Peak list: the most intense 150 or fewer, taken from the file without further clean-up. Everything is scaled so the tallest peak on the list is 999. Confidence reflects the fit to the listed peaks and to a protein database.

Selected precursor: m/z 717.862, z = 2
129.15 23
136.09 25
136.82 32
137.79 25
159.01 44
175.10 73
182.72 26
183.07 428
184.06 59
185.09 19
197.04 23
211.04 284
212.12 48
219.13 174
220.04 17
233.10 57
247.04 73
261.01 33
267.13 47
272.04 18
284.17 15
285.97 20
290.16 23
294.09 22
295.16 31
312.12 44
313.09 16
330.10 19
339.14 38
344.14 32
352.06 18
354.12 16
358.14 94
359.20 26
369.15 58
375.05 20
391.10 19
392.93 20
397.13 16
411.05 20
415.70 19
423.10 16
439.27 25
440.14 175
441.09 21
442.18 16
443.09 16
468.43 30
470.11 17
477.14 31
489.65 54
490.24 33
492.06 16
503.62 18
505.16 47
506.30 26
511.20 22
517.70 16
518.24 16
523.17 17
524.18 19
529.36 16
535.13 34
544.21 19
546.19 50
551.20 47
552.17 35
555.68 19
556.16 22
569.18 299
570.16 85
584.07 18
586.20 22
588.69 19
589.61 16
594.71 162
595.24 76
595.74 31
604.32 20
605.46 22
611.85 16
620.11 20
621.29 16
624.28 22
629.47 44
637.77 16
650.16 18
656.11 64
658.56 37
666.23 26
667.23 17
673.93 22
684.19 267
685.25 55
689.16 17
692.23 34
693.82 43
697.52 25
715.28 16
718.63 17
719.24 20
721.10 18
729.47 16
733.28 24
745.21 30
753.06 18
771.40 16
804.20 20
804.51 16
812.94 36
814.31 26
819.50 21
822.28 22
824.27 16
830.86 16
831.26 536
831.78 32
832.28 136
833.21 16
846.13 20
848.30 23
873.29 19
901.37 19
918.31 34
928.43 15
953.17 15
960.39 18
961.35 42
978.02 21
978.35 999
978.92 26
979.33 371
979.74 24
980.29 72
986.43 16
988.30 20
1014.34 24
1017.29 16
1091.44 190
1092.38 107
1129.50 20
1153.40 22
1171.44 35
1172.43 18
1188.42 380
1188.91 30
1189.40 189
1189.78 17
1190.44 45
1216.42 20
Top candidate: FVPIFFDEAGHR (99%)
Mods: none
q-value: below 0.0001
Residues the ladder does not order: F1-V2
Fragment annotation:
y1: 175.10
y2: 312.12
y3: 369.15
y4: 440.14
y5: 569.18
y6: 684.19
y7: 831.26
y8: 978.35
y9: 1091.44
y10: 1188.42
y10++: 594.71
b2: 247.04
b3: 344.14
y2-H2O: 294.09
y2-NH3: 295.16
y5-H2O: 551.20
y6-H2O: 666.23
y7-NH3: 814.31
y8-NH3: 961.35
y10-NH3: 1171.44
b4-H2O: 439.27
b6-H2O: 733.28
b7-H2O: 848.30
a2: 219.13
y4 13C: 441.09
y5 13C: 570.16
y6 13C: 685.25
y9 13C: 1092.38
y10-NH3 13C: 1172.43

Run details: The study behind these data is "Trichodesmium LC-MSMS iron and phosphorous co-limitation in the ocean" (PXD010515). This one is from Trichodesmium erythraeum IMS101. Sample conditions: strain: IMS101. Proteins were subjected to digestion with trypsin. Spectra from Orbitrap Fusion. Fragment masses are of low resolution, good to about 0.5 m/z.